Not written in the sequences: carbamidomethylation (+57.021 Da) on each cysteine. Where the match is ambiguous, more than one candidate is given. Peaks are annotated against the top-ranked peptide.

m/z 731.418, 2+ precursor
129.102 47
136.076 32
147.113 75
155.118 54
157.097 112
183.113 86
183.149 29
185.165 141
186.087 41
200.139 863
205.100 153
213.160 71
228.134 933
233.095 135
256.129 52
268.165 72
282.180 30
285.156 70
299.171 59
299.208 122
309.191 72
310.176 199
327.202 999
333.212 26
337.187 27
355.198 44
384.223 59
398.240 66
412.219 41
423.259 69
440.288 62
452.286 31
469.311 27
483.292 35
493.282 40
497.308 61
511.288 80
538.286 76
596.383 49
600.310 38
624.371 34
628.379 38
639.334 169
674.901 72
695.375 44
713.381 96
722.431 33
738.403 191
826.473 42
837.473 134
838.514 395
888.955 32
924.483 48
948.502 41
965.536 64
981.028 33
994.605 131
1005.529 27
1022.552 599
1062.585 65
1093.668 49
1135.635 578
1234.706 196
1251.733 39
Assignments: b3 327.202, b2 228.134, a2 200.139, y9 1022.552, y10 1135.635, y2 310.176, y11 1234.706, y6 738.403, y5 639.334, internal LV-CO 185.165, y7 837.473, a3 299.208, y4 538.286, y1 147.113, b3-H2O 309.191, internal LV 213.160, internal GQV 285.156, y3 423.259, internal VIGQ 398.240, y8 965.536, b4 440.288, b5 497.308, internal GQVV 384.223, internal IGQ 299.171, y1-H2O 129.102, y8-NH3 948.502, internal GQ 186.087, Imm-Y 136.076, y9-NH3 1005.529, a5 469.311
Match: NLVIGQVVTDIYK - 99%
Explained intensity: 73% | Organism: Psylliodes chrysocephalus | Precursor neutral mass: 1460.821 Da

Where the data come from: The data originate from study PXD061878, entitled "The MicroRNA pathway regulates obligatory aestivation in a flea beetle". organism=Psylliodes chrysocephalus. Recorded for this sample: material: whole body, adult females (pool of 4). Proteins were proteolysed with trypsin. Spectra from Q Exactive, fragmentation method HCD.